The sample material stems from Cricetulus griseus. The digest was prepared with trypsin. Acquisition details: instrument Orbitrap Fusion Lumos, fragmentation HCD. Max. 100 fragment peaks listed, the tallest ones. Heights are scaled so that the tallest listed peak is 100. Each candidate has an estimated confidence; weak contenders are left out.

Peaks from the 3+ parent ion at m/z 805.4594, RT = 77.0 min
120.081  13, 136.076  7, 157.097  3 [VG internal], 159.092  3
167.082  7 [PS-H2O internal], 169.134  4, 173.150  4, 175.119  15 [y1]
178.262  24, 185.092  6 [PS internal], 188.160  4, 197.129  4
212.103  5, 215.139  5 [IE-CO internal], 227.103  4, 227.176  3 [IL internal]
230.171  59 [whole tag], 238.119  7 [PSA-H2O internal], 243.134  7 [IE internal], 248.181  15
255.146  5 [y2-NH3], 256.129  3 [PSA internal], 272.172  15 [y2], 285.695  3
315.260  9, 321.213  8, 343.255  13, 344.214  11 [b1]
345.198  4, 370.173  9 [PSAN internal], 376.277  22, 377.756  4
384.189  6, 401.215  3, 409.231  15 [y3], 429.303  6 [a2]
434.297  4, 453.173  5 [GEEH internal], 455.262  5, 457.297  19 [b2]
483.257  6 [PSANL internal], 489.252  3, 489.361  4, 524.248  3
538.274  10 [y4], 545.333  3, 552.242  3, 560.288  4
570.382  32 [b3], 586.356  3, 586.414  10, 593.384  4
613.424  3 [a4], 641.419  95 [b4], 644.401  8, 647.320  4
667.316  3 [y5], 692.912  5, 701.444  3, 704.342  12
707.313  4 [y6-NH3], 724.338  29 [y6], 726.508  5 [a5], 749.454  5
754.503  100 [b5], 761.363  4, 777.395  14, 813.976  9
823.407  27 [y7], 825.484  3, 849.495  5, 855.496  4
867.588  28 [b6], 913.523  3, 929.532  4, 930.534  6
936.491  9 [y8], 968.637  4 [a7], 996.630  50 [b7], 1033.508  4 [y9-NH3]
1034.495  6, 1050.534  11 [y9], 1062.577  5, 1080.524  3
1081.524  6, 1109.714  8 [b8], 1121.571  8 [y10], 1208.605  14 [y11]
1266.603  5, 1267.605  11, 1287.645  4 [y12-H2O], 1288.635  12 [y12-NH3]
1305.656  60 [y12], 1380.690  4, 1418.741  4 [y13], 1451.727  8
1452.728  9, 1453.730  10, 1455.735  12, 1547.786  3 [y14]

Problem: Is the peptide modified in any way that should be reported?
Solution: Yes, list a TMT 6/10/11-plex tag on the N-terminus.

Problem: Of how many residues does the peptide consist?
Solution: The peptide has 20 residues.

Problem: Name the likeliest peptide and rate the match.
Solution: (tmt)-NILALIELPSANLVGEEHPR
Estimated confidence: 99%
Competing matches: nothing close

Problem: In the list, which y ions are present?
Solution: y1, y2, y3, y4, y5, y6, y7, y8, y9, y10, y11, y12, y13 and y14.